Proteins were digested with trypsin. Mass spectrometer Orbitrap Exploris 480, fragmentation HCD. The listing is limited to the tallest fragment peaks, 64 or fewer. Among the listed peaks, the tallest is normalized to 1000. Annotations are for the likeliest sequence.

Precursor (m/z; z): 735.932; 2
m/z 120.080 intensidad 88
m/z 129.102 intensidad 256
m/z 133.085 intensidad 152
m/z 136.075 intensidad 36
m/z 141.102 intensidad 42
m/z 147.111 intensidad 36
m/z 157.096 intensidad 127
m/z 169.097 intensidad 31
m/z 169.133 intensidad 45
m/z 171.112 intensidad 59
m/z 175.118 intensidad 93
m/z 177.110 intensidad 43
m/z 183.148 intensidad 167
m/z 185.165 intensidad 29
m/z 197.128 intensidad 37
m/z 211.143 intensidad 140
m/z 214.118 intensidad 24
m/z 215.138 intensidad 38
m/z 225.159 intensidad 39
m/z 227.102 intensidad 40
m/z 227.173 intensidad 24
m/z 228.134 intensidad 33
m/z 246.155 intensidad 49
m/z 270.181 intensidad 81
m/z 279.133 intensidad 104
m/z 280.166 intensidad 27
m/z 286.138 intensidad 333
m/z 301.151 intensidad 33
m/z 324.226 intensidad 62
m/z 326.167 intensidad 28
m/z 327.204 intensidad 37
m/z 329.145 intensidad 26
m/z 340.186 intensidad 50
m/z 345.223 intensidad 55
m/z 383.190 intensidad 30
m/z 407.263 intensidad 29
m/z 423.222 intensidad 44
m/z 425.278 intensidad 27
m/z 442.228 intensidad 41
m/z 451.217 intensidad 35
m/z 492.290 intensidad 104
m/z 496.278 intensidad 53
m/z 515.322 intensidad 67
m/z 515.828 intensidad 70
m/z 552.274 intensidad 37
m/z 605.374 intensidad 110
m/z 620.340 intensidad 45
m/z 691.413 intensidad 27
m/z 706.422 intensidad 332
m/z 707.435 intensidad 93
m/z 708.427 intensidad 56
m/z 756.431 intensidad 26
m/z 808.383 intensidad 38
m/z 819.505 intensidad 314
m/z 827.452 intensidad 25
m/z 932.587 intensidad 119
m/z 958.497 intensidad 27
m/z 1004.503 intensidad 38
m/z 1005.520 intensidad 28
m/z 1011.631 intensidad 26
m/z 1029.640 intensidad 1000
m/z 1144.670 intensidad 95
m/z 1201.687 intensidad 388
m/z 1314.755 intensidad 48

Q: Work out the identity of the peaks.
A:
imm F	120.080
a2	129.102
b2	157.096
internal IG	171.112
y1	175.118
internal PL-CO	183.148
internal LT-H2O	197.128
internal PL	211.143
internal LT	215.138
internal LL	227.173
y2	246.155
b3	270.181
internal IGD	286.138
internal PLL	324.226
internal DPL	326.167
b4	327.204
y3	345.223
internal IGDP	383.190
b5	442.228
y4	492.290
y9 2+	515.322
y9 2+ isotope	515.828
y5	605.374
y6	706.422
y7	819.505
y8	932.587
y9-H2O	1011.631
y9	1029.640
y10	1144.670
y11	1201.687

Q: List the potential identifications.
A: {"GVIGDPLLTLFVAR": "99%"}

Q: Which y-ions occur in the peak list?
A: y1, y2, y3, y4, y5, y6, y7, y8, y9, y10 and y11.

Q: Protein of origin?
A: U11/U12 small nuclear ribonucleoprotein 35 kDa protein (SNRNP35, Q16560), residues 44 to 57.